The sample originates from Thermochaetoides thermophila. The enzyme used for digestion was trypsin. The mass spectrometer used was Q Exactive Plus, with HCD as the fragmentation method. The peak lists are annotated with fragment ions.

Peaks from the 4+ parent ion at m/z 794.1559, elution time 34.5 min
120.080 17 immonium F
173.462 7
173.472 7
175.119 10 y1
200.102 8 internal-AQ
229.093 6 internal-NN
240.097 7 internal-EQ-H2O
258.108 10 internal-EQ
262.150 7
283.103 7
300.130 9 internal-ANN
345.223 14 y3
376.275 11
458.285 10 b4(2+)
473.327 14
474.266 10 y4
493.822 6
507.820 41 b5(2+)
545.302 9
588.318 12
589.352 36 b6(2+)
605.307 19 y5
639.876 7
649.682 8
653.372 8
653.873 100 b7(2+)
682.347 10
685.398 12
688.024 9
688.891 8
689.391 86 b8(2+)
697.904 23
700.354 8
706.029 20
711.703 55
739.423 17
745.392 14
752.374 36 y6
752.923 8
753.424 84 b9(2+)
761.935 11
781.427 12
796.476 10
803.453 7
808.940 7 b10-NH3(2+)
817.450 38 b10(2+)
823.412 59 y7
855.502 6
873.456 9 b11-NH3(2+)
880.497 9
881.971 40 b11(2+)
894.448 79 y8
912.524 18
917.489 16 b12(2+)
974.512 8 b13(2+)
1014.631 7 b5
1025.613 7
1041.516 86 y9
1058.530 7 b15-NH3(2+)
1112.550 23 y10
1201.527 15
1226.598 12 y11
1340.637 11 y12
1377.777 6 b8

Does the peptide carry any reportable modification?
Yes, the peptide is modified: a TMT 6/10/11-plex tag on the N-terminus and a TMT 6/10/11-plex tag on K1.

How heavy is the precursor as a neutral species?
That works out to 3172.594 Da: (m/z − 1.00728) × 4.

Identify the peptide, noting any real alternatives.
[TMT6plex]-K[TMT6plex]AEQVYEAQQEANNAFAAFMEGLR
Probability: 99%

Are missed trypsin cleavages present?
1 missed: after K1.